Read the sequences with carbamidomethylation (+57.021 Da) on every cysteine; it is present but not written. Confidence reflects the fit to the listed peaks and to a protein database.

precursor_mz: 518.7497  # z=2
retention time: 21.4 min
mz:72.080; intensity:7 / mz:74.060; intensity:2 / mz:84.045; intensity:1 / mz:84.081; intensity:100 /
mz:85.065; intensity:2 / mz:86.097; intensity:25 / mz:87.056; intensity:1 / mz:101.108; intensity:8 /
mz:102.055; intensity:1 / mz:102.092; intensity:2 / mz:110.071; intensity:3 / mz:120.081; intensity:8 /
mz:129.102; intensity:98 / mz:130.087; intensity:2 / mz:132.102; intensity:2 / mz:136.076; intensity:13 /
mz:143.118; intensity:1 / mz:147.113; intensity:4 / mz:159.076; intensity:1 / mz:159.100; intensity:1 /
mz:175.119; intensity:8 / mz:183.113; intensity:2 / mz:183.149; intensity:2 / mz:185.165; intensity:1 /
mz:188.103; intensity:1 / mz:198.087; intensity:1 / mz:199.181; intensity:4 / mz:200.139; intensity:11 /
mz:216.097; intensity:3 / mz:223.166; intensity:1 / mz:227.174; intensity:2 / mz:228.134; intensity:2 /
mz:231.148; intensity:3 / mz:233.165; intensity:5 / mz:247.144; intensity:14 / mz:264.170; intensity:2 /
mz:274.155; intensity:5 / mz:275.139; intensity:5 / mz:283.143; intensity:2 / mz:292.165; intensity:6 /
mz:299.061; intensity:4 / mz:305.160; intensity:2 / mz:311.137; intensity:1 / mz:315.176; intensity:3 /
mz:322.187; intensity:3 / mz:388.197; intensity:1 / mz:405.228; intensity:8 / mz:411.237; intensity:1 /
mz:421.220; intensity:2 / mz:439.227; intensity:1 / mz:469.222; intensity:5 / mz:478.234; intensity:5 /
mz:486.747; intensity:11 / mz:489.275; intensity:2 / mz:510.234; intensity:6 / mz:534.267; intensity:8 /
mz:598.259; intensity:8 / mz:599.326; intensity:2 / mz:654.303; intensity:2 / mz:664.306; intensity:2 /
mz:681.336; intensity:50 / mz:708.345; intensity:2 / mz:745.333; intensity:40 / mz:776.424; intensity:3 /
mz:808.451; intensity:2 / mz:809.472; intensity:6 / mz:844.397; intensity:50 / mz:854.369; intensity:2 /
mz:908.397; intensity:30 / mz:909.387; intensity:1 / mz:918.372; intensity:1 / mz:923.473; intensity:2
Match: KYFEM(ox)FR
Reliability: high, 99%
PTMs: oxidation on M5
Elemental formula: C49H69N11O12S
Calculated monoisotopic mass: 1035.4848 Da
Mass error: +0.1 ppm
Backbone bonds with an ion: 6 of 6
Protein: G domain-containing protein (SMACR_05289, A0A8S8ZJY5)
Labelled peaks: 84.045 immonium E-H2O, 84.081 immonium K-NH3, 101.108 a_1, 102.055 immonium E, 120.081 immonium F, 136.076 immonium Y, 175.119 y_1, 264.170 a_2, 274.155 b_2-H2O, 275.139 b_2-NH3, 292.165 b_2, 305.160 y_2-NH3, 322.187 y_2, 411.237 a_3, 421.220 b_3-H2O, 469.222 y_3, 486.747 p-CH4SO^2, 510.234 p-NH3^2, 534.267 y_4-CH4SO, 598.259 y_4, 681.336 y_5-CH4SO, 745.333 y_5, 844.397 y_6-CH4SO, 908.397 y_6

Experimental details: Organism(s): Sordaria macrospora. Recorded for this sample: strain: R19027 (wild type); genotype: wild type; genome: PRJNA391581; material: mycelium; time: 7 days; medium: BMM liquid medium; method: trypsin digestion, pH 8. The proteins were cleaved with trypsin.